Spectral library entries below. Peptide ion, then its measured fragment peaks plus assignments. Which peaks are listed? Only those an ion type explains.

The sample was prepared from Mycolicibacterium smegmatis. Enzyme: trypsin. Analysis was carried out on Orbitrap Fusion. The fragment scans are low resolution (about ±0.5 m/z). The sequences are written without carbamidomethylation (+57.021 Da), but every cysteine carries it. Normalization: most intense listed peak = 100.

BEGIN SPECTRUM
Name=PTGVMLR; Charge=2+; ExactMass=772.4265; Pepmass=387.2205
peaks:
- 158.15 [18] [y1-NH3]
- 171.19 [36] [a2]
- 175.12 [100] [y1]
- 199.19 [9] [b2]
- 238.15 [8] [b3-H2O]
- 271.18 [36] [y2-NH3]
- 288.23 [20] [y2]
- 402.24 [25] [y3-NH3]
- 419.28 [14] [y3]
- 486.29 [3] [b5]
- 518.42 [8] [y4]
- 575.37 [67] [y5]
- 576.39 [12] [y5 M+1]
- 658.48 [6] [y6-H2O]
- 659.40 [7] [y6-NH3]
- 676.40 [74] [y6]
- 677.38 [23] [y6 M+1]
END SPECTRUM
How sure: 99%